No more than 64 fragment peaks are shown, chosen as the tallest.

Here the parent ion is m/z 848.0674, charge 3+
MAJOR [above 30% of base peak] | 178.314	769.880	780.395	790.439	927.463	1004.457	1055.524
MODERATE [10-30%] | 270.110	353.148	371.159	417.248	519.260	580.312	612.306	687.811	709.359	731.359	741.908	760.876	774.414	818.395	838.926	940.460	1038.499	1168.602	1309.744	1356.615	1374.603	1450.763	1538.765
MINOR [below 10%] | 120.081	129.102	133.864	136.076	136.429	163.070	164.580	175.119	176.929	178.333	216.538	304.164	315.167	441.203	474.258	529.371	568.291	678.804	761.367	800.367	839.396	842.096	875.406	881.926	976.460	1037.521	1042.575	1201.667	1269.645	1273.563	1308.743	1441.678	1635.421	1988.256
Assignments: 175.119 y1 +R | 304.164 y2 +E | 417.248 y3 +I | 580.312 y4 +Y | 709.359 y5 +E | 780.395 y6 +A | 927.463 y7 +F | 1055.524 y8 +Q | 1168.602 y9 +I | 1269.645 y10 +T | 1441.678 y12 +GD | 1538.765 y13 +P | 769.880 y13++ | 568.291 b5 | 731.359 b6 +Y | 818.395 b7 +S | 875.406 b8 +G | 1004.457 b9 +E | 1273.563 b12 +PGD | 1374.603 b13 +T | 687.811 b13++ | 881.926 b16++ +IQF | 1037.521 y8-H2O | 1038.499 y8-NH3 | 519.260 y8-H2O++ | 760.876 y13-H2O++ | 761.367 y13-NH3++ | 800.367 b7-H2O | 940.460 b9-CH4SO | 1356.615 b13-H2O | 678.804 b13-H2O++ | 976.460 a9 | 270.110 internal PGD | 371.159 internal SGEP | 612.306 internal PGDTIQ | 120.081 imm(F) | 136.076 imm(Y)
Proposed sequence: HLVM(+15.99)AYSGEPGDTIQFAEYIER, 0.99
Molecular formula: C113H168N28O37S
Error: -1.7 ppm
Share of listed intensity explained: 68%
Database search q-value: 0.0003

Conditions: Species listed for the study: Yarrowia lipolytica and Rhodotorula toruloides. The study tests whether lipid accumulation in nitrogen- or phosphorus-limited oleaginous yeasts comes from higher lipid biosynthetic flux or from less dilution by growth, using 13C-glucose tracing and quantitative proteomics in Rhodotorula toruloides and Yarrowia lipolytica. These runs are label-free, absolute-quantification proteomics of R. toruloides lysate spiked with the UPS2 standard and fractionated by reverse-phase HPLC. The sample: strain: IFO0880; material: cells; method: label-free data-dependent acquisition, Orbitrap Fusion Lumos. Proteins were digested with trypsin. Fragmentation used: HCD.